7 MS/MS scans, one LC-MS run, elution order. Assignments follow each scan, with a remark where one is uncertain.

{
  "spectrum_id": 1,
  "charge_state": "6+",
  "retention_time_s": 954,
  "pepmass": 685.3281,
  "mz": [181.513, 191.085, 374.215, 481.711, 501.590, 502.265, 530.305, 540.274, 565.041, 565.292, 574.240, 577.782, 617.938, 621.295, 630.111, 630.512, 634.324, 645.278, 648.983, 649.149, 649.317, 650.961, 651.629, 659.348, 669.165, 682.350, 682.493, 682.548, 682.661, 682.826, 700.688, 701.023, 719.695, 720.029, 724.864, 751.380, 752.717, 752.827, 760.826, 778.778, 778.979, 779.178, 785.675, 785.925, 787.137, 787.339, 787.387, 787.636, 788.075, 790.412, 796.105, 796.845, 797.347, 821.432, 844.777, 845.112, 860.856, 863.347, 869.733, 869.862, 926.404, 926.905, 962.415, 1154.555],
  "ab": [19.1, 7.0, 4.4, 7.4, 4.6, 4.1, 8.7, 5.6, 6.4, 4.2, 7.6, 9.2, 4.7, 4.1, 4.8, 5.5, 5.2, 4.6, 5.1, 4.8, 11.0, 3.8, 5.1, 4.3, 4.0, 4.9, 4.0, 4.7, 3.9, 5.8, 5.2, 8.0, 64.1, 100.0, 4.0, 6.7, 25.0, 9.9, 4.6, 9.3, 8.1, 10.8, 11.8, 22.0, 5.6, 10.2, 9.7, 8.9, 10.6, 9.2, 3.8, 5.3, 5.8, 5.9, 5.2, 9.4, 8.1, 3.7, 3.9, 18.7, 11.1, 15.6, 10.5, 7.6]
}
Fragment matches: 621.295 is y6, 1154.555 is y11, 577.782 is y11²⁺, 634.324 is y12²⁺ +L, 751.380 is y14²⁺ +PH, 700.688 is y20³⁺, 719.695 is y21³⁺ +G, 752.717 is y22³⁺ +V, 790.412 is y23³⁺ +L, 648.983 is y38⁶⁺, 863.347 is b8, 962.415 is b9 +V, 481.711 is b9²⁺, 645.278 is b12²⁺ +PTE, 752.827 is b15²⁺ +SGA, 869.862 is b17²⁺ +SM[+15.9949], 926.404 is b18²⁺ +L, 617.938 is b18³⁺, 650.961 is b19³⁺ +V, 787.339 is b16-H2O²⁺, 860.856 is b17-H2O²⁺, 191.085 is a2, 682.493 is prec-NH3⁶⁺, 649.149 is y38⁶⁺ isotope, 649.317 is y38⁶⁺ 2nd isotope, 682.661 is prec-NH3⁶⁺ isotope, 682.826 is prec-NH3⁶⁺ 2nd isotope, 701.023 is y20³⁺ isotope, 720.029 is y21³⁺ isotope, 926.905 is b18²⁺ isotope
Proposed peptide: SMPGHSEHVPTESGASM[+15.9949]LVGGGPHLHPHLPDLAHSGSSQR (prob. 90%)
Share of listed intensity explained: 62%
Organism: Chlamydomonas reinhardtii

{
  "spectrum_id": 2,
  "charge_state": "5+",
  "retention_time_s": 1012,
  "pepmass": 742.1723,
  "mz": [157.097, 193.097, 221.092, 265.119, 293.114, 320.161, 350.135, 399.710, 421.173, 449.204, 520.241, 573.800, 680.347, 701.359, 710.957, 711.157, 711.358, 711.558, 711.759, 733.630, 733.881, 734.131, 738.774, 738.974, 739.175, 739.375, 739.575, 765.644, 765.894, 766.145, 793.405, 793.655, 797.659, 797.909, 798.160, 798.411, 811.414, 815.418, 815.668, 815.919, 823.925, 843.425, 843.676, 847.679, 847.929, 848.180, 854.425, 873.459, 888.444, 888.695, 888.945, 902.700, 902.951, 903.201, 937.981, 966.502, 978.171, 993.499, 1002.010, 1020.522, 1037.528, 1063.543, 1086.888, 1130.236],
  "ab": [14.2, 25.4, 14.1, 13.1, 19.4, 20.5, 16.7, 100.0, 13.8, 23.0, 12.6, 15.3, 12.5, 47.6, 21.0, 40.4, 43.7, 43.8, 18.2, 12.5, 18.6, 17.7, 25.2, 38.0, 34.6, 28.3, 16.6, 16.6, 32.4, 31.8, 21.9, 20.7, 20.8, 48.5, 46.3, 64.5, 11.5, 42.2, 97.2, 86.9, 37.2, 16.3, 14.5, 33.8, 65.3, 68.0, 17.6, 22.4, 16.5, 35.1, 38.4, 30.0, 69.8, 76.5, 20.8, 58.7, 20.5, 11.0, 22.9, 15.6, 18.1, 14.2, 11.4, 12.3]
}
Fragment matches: 701.359 is y6, 798.411 is y7 +P, 399.710 is y7²⁺, 966.502 is y9 +PA, 823.925 is y15²⁺, 873.459 is y16²⁺ +V, 937.981 is y17²⁺ +E, 1002.010 is y18²⁺ +Q, 1037.528 is y19²⁺ +A, 854.425 is y24³⁺, 1020.522 is y28³⁺, 1086.888 is y30³⁺ +AQ, 710.957 is y32⁵⁺ +YE, 157.097 is b2 +VG, 320.161 is b3 +Y, 449.204 is b4 +E, 520.241 is b5 +A, 573.800 is b10²⁺, 815.418 is y15-NH3²⁺, 993.499 is y18-NH3²⁺, 738.774 is prec-NH3⁵⁺, 350.135 is int(GYE), 421.173 is int(GYEA), 711.157 is y32⁵⁺ isotope, 711.358 is y32⁵⁺ 2nd isotope, 711.558 is y32⁵⁺ 3rd isotope, 738.974 is prec-NH3⁵⁺ isotope, 739.175 is prec-NH3⁵⁺ 2nd isotope, 739.375 is prec-NH3⁵⁺ 3rd isotope
Proposed peptide: VGYEAQQTLRGPMTTAQEVGWHTAKPAPPETAQR (prob. 90%)
Share of listed intensity explained: 44%
Organism: Chlamydomonas reinhardtii

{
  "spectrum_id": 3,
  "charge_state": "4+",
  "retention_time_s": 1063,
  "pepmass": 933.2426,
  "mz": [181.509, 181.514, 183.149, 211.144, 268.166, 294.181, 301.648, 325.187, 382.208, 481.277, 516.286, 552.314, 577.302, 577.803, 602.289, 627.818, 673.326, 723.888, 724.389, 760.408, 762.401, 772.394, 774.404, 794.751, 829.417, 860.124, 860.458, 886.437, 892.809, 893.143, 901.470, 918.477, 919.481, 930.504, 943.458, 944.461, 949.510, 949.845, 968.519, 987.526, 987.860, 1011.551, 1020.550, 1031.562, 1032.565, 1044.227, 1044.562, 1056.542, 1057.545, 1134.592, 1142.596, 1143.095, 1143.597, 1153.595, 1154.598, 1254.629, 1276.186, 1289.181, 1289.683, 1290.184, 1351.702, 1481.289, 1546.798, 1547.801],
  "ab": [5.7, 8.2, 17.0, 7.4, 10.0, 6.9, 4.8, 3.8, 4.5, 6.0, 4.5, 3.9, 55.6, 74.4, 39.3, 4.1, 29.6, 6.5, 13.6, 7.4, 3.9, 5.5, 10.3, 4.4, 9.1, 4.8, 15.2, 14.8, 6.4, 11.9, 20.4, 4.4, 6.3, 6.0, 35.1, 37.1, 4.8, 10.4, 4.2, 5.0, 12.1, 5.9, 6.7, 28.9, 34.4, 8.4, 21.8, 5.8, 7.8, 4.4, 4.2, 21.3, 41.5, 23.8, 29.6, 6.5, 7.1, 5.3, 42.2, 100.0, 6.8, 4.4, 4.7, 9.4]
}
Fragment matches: 602.289 is y6, 301.648 is y6²⁺, 673.326 is y7 +A, 772.394 is y8 +V, 829.417 is y9 +G, 886.437 is y10 +G, 943.458 is y11 +G, 1056.542 is y12 +I, 1153.595 is y13 +P, 577.302 is y13²⁺, 723.888 is y16²⁺ +PPV, 760.408 is b7, 918.477 is b9 +SA, 1031.562 is b10 +L, 516.286 is b10²⁺, 1142.596 is b22²⁺, 1289.181 is b25²⁺ +PPV, 268.166 is int(PIG), 294.181 is int(PPV), 325.187 is int(PIGG), 382.208 is int(PIGGG), 481.277 is int(PIGGGV), 577.803 is y13²⁺ isotope, 944.461 is y11 isotope, 1032.565 is b10 isotope, 1154.598 is y13 isotope
Proposed peptide: LSVHHSVSALPPQSQSPHPPSLPPVPIGGGVAPAGSDR (prob. 90%)
Share of listed intensity explained: 50%
Organism: Chlamydomonas reinhardtii

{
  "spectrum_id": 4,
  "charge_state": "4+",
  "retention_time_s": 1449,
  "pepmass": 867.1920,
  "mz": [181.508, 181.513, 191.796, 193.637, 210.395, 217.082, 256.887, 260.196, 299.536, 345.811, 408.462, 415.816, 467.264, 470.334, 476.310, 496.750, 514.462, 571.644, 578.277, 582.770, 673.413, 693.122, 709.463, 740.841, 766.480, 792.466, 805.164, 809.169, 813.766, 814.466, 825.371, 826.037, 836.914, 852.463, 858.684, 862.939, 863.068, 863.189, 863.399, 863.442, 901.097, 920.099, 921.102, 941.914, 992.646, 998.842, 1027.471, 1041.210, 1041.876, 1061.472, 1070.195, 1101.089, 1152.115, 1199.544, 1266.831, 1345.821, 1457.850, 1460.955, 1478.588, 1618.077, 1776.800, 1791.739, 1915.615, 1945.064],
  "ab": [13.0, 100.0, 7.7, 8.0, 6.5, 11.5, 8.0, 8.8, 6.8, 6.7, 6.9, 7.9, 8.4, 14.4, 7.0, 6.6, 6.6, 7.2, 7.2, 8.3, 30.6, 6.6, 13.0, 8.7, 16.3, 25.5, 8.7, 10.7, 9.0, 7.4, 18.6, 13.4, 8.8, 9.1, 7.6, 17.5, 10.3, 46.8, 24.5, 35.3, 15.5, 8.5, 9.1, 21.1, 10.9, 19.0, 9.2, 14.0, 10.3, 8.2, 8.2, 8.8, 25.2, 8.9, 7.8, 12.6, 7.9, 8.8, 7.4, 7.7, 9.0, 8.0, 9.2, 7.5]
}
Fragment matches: 260.196 is y2 +IK, 470.334 is y4 +PI, 709.463 is y7 +PAA, 766.480 is y8 +G, 992.646 is y10 +LL, 1345.821 is y13 +PQQ, 673.413 is y13²⁺, 792.466 is y15²⁺ +TH, 1101.089 is y20²⁺, 813.766 is y22³⁺ +HT, 1041.210 is y27³⁺, 217.082 is b2 +SE, 1027.471 is b8, 582.770 is b9²⁺ +H, 740.841 is b12²⁺ +TSQ, 941.914 is b15²⁺ +WTD, 825.371 is b20³⁺, 863.068 is b21³⁺ +L, 862.939 is prec-NH3⁴⁺, 467.264 is int(PQQL), 863.189 is prec-NH3⁴⁺ isotope, 863.399 is b21³⁺ isotope, 863.442 is prec-NH3⁴⁺ 2nd isotope
Proposed peptide: SEQKDYYLHTSQWTDTHPQQLLGPAAPIIK (prob. 90%)
Share of listed intensity explained: 45%
Organism: Chlamydomonas reinhardtii

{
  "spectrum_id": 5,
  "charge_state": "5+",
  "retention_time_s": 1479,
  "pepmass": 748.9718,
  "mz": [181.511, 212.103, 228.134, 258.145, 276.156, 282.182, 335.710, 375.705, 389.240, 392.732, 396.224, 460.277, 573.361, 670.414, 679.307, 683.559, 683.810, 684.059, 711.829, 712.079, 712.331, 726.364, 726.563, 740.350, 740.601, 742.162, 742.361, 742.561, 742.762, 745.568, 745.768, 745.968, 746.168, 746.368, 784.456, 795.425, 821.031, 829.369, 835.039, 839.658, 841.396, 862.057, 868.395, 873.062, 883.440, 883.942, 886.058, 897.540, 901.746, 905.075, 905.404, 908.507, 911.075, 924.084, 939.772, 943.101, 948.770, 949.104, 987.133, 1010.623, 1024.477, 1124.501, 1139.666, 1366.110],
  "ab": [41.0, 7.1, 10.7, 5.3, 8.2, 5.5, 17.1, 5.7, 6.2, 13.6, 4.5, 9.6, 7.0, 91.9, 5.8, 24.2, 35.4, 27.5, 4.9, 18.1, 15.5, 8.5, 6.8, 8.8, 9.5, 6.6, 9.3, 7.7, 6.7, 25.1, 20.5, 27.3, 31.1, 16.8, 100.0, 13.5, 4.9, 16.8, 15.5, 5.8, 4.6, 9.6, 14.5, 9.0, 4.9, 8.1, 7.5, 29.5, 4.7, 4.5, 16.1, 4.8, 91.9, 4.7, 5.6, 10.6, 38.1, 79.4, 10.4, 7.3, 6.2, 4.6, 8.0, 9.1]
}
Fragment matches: 276.156 is y2 +EK, 389.240 is y3 +I, 460.277 is y4 +A, 573.361 is y5 +I, 670.414 is y6 +P, 335.710 is y6²⁺, 784.456 is y7 +N, 392.732 is y7²⁺, 897.540 is y8 +I, 1010.623 is y9 +L, 1139.666 is y10 +E, 212.103 is b2 +NP, 835.039 is b23³⁺, 1366.110 is b25²⁺ +VE, 911.075 is b25³⁺, 948.770 is b26³⁺ +L, 1024.477 is b28³⁺ +IN, 258.145 is y2-H2O, 745.568 is prec-NH3⁵⁺, 228.134 is int(IN), 282.182 is int(PIA), 396.224 is int(NPIA), 745.768 is prec-NH3⁵⁺ isotope, 745.968 is prec-NH3⁵⁺ 2nd isotope, 746.168 is prec-NH3⁵⁺ 3rd isotope, 949.104 is b26³⁺ isotope
Proposed peptide: NPSSVAEEHSNKM[+15.9949]AM[+15.9949]PGDRISMTVELINPIAIEK (prob. 35%); or NPSSVAEEHSNKM[+15.9949]AMPGDRISM[+15.9949]TVELINPIAIEK (prob. 30%); or NPSSVAEEHSNKMAM[+15.9949]PGDRISM[+15.9949]TVELINPIAIEK (prob. 25%)
The doubt is over which residue is modified.
Organism: Chlamydomonas reinhardtii

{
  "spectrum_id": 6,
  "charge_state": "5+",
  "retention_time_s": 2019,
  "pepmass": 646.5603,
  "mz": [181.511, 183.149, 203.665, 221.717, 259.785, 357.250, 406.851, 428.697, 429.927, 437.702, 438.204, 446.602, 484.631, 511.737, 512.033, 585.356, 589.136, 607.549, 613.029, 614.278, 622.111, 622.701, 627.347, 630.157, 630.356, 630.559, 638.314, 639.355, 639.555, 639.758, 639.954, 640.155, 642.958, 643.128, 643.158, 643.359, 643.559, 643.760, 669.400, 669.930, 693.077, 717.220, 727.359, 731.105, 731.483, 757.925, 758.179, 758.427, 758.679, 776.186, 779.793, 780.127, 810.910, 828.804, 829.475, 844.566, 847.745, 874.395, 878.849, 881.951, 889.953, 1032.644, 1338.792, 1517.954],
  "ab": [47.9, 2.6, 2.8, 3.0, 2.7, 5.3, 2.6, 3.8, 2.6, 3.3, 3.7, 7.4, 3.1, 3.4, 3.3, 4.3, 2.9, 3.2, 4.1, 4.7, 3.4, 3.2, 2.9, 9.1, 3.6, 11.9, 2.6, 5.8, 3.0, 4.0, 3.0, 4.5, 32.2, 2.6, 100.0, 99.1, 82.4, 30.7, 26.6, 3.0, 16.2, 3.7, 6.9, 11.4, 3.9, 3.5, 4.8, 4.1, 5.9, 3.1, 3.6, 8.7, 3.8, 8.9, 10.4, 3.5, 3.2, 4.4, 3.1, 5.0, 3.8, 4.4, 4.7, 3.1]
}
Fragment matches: 357.250 is y3 +PIK, 731.483 is y6 +FVK, 844.566 is y7 +I, 1032.644 is y9 +TS, 585.356 is y10²⁺ +H, 669.400 is y12²⁺ +PA, 446.602 is y12³⁺, 693.077 is y20³⁺, 779.793 is y22³⁺ +FL, 828.804 is y23³⁺ +M[+15.9949], 589.136 is y27⁵⁺, 889.953 is b17²⁺, 614.278 is b6-H2O, 727.359 is b7-H2O, 874.395 is b8-H2O, 437.702 is b8-H2O²⁺, 642.958 is prec-H2O⁵⁺, 643.158 is prec-NH3⁵⁺, 643.359 is prec-NH3⁵⁺ isotope, 643.559 is prec-NH3⁵⁺ 2nd isotope, 643.760 is prec-NH3⁵⁺ 3rd isotope, 780.127 is y22³⁺ isotope
Proposed peptide: EASKESIM[+15.9949]FLAGIKDAALPAHTSIFVKPIK (prob. 90%)
Share of listed intensity explained: 68%
Organism: Chlamydomonas reinhardtii

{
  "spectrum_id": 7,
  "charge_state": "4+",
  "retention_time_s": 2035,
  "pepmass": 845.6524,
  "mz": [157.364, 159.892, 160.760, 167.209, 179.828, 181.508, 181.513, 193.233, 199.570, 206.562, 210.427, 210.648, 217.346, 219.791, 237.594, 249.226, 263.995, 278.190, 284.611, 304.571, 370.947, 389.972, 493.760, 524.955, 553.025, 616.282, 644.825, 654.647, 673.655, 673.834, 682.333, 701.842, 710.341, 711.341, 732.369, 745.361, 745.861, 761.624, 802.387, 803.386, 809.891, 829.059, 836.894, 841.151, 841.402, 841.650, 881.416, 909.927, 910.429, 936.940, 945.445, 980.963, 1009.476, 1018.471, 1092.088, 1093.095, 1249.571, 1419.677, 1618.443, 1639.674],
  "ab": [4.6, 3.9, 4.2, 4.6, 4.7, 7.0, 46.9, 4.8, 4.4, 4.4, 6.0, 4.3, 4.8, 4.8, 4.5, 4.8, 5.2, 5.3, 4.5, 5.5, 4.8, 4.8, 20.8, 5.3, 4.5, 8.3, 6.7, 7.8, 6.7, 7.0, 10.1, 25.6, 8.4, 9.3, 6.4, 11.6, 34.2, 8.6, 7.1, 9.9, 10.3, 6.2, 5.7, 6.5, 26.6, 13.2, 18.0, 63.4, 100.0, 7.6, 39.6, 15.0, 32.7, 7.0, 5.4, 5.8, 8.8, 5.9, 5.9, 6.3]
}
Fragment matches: 493.760 is y11²⁺, 701.842 is y15²⁺, 745.361 is y16²⁺ +S, 802.387 is y17²⁺ +N, 881.416 is y19²⁺ +AS, 909.927 is y20²⁺ +G, 945.445 is y21²⁺ +A, 980.963 is y22²⁺ +A, 1009.476 is y23²⁺ +G, 1249.571 is b12, 1419.677 is b14 +LG, 710.341 is b14²⁺, 745.861 is b15²⁺ +A, 809.891 is b17²⁺ +AG, 836.894 is y18-H2O²⁺, 616.282 is b12-H2O²⁺, 936.940 is b20-H2O²⁺, 841.151 is prec-H2O⁴⁺, 841.402 is prec-NH3⁴⁺, 841.650 is prec-NH3⁴⁺ isotope, 910.429 is y20²⁺ isotope
Proposed peptide: MSFSHLAMSLSGLGAAGASNSGPFDRPGSAAGGASR (prob. 90%)
Share of listed intensity explained: 64%
Organism: Chlamydomonas reinhardtii

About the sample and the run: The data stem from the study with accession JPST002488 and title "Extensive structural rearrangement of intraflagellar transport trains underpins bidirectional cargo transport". Source organism: Chlamydomonas reinhardtii. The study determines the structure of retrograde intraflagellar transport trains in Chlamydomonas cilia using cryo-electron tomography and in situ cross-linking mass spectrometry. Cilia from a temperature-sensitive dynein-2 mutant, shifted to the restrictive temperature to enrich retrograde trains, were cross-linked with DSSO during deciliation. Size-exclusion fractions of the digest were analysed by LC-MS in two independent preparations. Deciliated cilia cross-linked in situ with 1 mM DSSO, acetone precipitated, reduced, alkylated, digested with trypsin/LysC, C18 desalted, fractionated by Superdex 30 size exclusion chromatography; Orbitrap Eclipse LC-MS with FAIMS at several compensation voltages. Sample details: strain: CC-4422 (dhc1b-3, mt+); genotype: dhc1b-3 temperature-sensitive dynein-2 heavy chain mutant; material: cilia; treatment: 34 °C for 10 hours, in situ DSSO cross-linking; medium: Tris-acetate-phosphate (TAP); extract: DSSO cross-linked peptides, size exclusion chromatography fraction; fraction: SEC A4. For digestion, trypsin was used. The mass spectrometer was Orbitrap Eclipse.